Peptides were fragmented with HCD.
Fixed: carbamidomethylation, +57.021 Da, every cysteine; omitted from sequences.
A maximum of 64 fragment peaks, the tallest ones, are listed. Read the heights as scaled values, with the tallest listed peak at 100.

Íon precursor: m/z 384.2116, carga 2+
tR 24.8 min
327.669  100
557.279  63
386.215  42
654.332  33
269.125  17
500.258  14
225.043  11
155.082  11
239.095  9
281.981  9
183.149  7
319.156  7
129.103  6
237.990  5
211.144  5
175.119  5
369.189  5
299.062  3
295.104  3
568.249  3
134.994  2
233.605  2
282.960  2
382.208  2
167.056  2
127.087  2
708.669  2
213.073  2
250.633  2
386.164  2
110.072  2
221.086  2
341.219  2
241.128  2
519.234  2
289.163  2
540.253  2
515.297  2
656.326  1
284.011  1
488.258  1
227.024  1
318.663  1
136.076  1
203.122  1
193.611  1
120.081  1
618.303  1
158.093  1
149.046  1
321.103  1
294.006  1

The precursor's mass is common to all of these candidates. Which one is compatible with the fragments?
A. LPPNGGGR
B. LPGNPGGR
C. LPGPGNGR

Choice B (LPGNPGGR). Count the b and y ions that match: 6 for A, 11 for B and 7 for C.

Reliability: high, 99%
Ions assigned:
127.087	int. PG-CO
155.082	int. PG
158.093	y(1)-NH3+
175.119	y(1)+
183.149	a(2)+
193.611	y(4)++
211.144	b(2)+
250.633	y(5)++
269.125	int. PGN
289.163	y(3)+
319.156	y(7)-NH3++
327.669	y(7)++
369.189	y(4)-NH3+
382.208	b(4)+
386.215	y(4)+
500.258	y(5)+
540.253	y(6)-NH3+
557.279	y(6)+
654.332	y(7)+